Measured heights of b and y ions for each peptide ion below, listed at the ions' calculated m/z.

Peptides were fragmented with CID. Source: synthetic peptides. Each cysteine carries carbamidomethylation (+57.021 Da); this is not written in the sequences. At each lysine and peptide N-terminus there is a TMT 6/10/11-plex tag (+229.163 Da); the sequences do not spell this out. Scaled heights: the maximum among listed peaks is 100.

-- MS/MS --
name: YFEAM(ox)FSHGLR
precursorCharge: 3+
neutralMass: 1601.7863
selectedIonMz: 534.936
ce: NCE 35
# m/z (Th)	RelativeIntensity	ion
175.12	11	y1
241.65	44	y4 2+
285.16	22	y5 2+
288.20	11	y2
345.22	67	y3
358.70	33	y6 2+
393.23	11	b1
432.21	44	y7 2+
467.73	100	y8 2+
482.28	100	y4
569.32	100	y5
658.30	11	b9 2+
669.34	89	b3
714.84	33	b10 2+
716.38	100	y6
740.38	100	b4
887.42	44	b5

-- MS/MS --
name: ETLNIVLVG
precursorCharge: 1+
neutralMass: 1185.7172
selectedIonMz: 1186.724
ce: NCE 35
# m/z (Th)	RelativeIntensity	ion
460.26	2	b2
573.34	3	b3
687.39	15	b4
800.47	32	b5
899.54	51	b6
1012.62	68	b7
1111.69	100	b8

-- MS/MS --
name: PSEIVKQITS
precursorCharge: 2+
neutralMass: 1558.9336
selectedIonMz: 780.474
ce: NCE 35
# m/z (Th)	RelativeIntensity	ion
414.26	3	b2
543.30	27	b3
556.86	32	b6 2+
620.89	100	b7 2+
656.38	15	b4
677.43	96	b8 2+
727.95	66	b9 2+
755.45	15	b5
805.50	13	y5
904.57	15	y6
1017.65	13	y7
1112.71	3	b6
1146.69	3	y8
1233.73	3	y9

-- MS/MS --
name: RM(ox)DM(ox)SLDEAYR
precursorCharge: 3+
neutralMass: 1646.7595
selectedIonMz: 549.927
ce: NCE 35
# m/z (Th)	RelativeIntensity	ion
324.67	100	b3 2+
409.22	40	y3
538.26	60	y4
555.76	40	b7 2+
620.28	40	b8 2+
653.29	20	y5
655.80	20	b9 2+
737.33	20	b10 2+
1000.44	40	y8

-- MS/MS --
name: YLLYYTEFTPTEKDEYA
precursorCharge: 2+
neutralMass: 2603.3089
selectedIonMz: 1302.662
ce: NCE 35
# m/z (Th)	RelativeIntensity	ion
393.23	13	b1
497.19	1	y4
506.32	27	b2
591.30	11	y8 2+
619.40	38	b3
641.82	2	y9 2+
782.46	50	b4
830.40	1	y12 2+
854.45	8	y5
911.93	4	y13 2+
945.53	38	b5
983.49	11	y6
993.46	4	y14 2+
1046.58	23	b6
1050.01	6	y15 2+
1054.57	9	b13 2+
1084.54	23	y7
1112.08	73	b14 2+
1175.62	31	b7
1176.61	54	b15 2+
1181.59	64	y8
1258.14	100	b16 2+
1282.64	33	y9
1322.69	20	b8
1423.73	33	b9
1429.70	23	y10
1558.75	13	y11
1621.84	3	b11
1659.80	31	y12
1750.88	4	b12
1822.86	27	y13
1985.92	14	y14

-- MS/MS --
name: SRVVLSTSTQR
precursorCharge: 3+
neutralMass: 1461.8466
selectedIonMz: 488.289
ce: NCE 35
# m/z (Th)	RelativeIntensity	ion
175.12	22	y1
237.16	29	b2 2+
286.69	9	b3 2+
303.18	4	y2
317.20	3	b1
336.22	13	b4 2+
392.77	12	b5 2+
404.23	12	y3
436.28	12	b6 2+
473.30	100	b2
491.26	7	y4
495.78	3	y9 2+
530.32	23	b8 2+
572.37	20	b3
573.83	4	y10 2+
580.85	33	b9 2+
592.30	32	y5
644.87	90	b10 2+
671.44	4	b4
679.34	64	y6
784.52	3	b5
792.42	23	y7
871.56	1	b6
891.49	7	y8
972.60	1	b7
990.56	7	y9
1059.64	1	b8
1160.68	3	b9

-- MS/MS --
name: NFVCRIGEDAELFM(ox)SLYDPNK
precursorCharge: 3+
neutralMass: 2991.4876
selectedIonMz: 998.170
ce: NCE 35
# m/z (Th)	RelativeIntensity	ion
344.21	2	b1
376.28	12	y1
433.23	1	y5 2+
453.74	1	b5 2+
489.78	1	y6 2+
490.32	4	y2
491.28	3	b2
587.37	100	y3
590.35	5	b3
603.32	5	b8 2+
660.83	46	b9 2+
696.35	4	b10 2+
702.40	13	y4
750.38	2	b4
760.87	22	b11 2+
801.41	1	y11 2+
817.41	19	b12 2+
865.46	22	y5
890.95	15	b13 2+
906.48	4	b5
958.96	4	y14 2+
964.47	18	b14 2+
978.55	10	y6
987.47	1	y15 2+
1007.98	8	b15 2+
1019.57	3	b6
1064.52	16	b16 2+
1065.58	18	y7
1076.59	1	b7
1122.06	1	y17 2+
1146.06	19	b17 2+
1203.57	100	b18 2+
1205.63	6	b8
1212.61	3	y8
1251.61	2	y19 2+
1309.12	2	b20 2+
1320.66	8	b9
1325.15	2	y20 2+
1359.68	3	y9
1391.69	2	b10
1472.77	2	y10
1520.74	3	b11
1633.82	3	b12
1672.85	4	y12
1780.89	1	b13

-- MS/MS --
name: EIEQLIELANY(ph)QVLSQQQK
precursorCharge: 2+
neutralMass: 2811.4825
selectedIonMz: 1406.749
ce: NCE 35
# m/z (Th)	RelativeIntensity	ion
472.30	9	b2
504.33	14	y2
601.34	27	b3
632.39	14	y3
729.40	47	b4
760.45	22	y4
772.89	7	y10 2+
808.41	6	y11 2+
842.48	90	b5
847.48	68	y5
864.95	4	y12 2+
929.47	5	y13 2+
955.57	80	b6
960.57	55	y6
986.01	4	y14 2+
1042.55	12	y15 2+
1059.64	27	y7
1084.61	100	b7
1106.58	12	y16 2+
1171.10	23	y17 2+
1187.69	39	y8
1197.69	87	b8
1227.65	18	y18 2+
1268.73	69	b9
1382.77	41	b10
1430.72	19	y9
1544.77	60	y10
1615.80	60	y11
1625.80	29	b11
1728.89	51	y12
1753.86	20	b12
1852.93	36	b13
1857.93	18	y13
1966.01	28	b14
1971.02	27	y14

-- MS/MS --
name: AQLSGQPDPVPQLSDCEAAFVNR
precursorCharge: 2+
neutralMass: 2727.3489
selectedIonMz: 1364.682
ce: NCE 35
# m/z (Th)	RelativeIntensity	ion
429.27	6	b2
535.30	2	y4
542.35	8	b3
606.34	2	y5
629.38	8	b4
677.37	5	y6
686.40	6	b5
806.42	1	y7
814.46	45	b6
911.51	1	b7
966.45	32	y8
1026.54	89	b8
1081.47	4	y9
1123.59	2	b9
1150.55	1	y21 2+
1168.51	9	y10
1222.66	28	b10
1281.59	5	y11
1319.72	1	b11
1447.77	3	b12
1506.70	52	y13
1560.86	3	b13
1605.77	1	y14
1702.82	100	y15
1762.92	9	b15
1817.85	1	y16
1914.90	19	y17

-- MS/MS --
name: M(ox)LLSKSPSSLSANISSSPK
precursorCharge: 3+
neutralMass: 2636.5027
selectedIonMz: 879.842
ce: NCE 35
# m/z (Th)	RelativeIntensity	ion
376.28	20	y1
473.33	50	y2
560.36	20	y3
647.39	20	y4
703.41	10	b9 2+
734.42	70	y5
759.95	20	b10 2+
803.47	30	b11 2+
838.99	20	b12 2+
847.51	100	y6
896.01	30	b13 2+
952.55	80	b14 2+
961.55	20	y7
974.56	10	y15 2+
996.07	20	b15 2+
1018.08	20	y16 2+
1032.59	10	y8
1039.58	20	b16 2+
1074.62	20	y17 2+
1083.10	30	b17 2+
1119.62	10	y9
1131.62	10	b18 2+
1231.75	20	b7
1232.70	10	y10

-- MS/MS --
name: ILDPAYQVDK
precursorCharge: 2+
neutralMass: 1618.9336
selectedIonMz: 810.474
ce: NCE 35
# m/z (Th)	RelativeIntensity	ion
343.25	8	b1
376.28	18	y1
456.34	8	b2
491.30	4	y2
571.37	100	b3
590.37	4	y3
718.43	4	y4
739.46	3	b5
881.49	4	y5
902.52	3	b6
1030.58	3	b7
1049.58	87	y7
1129.65	2	b8
1164.61	8	y8
1244.67	16	b9
1277.69	7	y9

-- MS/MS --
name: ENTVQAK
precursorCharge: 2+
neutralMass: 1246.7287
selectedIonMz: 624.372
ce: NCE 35
# m/z (Th)	RelativeIntensity	ion
359.21	41	b1
376.28	54	y1
445.27	6	y6 2+
447.31	51	y2
473.26	33	b2
574.30	53	b3
575.37	100	y3
673.37	57	b4
674.44	66	y4
775.49	31	y5
801.43	58	b5
872.47	44	b6
889.53	75	y6

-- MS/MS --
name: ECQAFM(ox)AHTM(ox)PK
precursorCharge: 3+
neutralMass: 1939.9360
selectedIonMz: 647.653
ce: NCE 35
# m/z (Th)	RelativeIntensity	ion
359.21	2	b1
376.28	3	y1
429.74	2	y5 2+
465.26	1	y6 2+
473.33	23	y2
610.77	8	b8 2+
612.31	3	y8 2+
620.36	100	y3
661.30	10	b9 2+
718.34	4	b4
721.41	8	y4
734.81	9	b10 2+
791.87	2	y11 2+
858.47	2	y5
865.41	5	b5
1012.44	3	b6
1083.48	6	b7